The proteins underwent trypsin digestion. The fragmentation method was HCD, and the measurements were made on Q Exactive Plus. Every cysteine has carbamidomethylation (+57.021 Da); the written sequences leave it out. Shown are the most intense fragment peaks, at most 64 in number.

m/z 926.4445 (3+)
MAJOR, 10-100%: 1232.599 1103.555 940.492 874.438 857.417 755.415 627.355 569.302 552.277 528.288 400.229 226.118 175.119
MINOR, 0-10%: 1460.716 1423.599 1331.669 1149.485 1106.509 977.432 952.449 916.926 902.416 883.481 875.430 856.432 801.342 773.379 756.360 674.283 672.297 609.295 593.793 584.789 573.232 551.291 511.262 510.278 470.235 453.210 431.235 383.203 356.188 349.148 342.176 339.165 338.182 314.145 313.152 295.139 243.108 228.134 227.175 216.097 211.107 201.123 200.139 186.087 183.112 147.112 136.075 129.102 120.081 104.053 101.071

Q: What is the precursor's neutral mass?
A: 2776.312 Da, calculated as (m/z − 1.00728) × 3.

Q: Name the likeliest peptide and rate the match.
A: QVQNVGFTPQSMEVEYGQQVQPQR
Confidence: near certain, 99%

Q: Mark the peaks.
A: 175.12 [y1], 400.23 [y3], 528.29 [y4], 627.36 [y5], 755.42 [y6], 940.49 [y8], 1103.56 [y9], 552.28 [y9^2], 1232.60 [y10], 1331.67 [y11], 1460.72 [y12], 952.45 [y16^2], 228.13 [b2], 356.19 [b3], 470.24 [b4], 569.30 [b5], 874.44 [b8], 383.20 [y3-17], 510.28 [y4-18], 511.26 [y4-17], 211.11 [b2-17], 338.18 [b3-18], 339.17 [b3-17], 453.21 [b4-17], 551.29 [b5-18], 609.30 [b6-17], 756.36 [b7-17], 856.43 [b8-18], 857.42 [b8-17], 101.07 [a1], 200.14 [a2], 186.09 [internal GQ], 216.10 [internal QS], 226.12 [internal PQ], 243.11 [internal QN], 295.14 [internal PQS-18], 313.15 [internal PQS], 314.15 [internal GQQ], 342.18 [internal VQN], 349.15 [internal YGQ], 573.23 [internal PQSME], 672.30 [internal PQSMEV], 104.05 [imm M], 120.08 [imm F], 136.08 [imm Y]

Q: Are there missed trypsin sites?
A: Missed sites: 0.

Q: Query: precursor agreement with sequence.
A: Error -4.4 ppm vs. calculated m/z 926.4486.

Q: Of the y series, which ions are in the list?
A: y1, y3, y4, y5, y6, y8, y9, y10, y11, y12 and y16.

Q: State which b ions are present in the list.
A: b2, b3, b4, b5 and b8.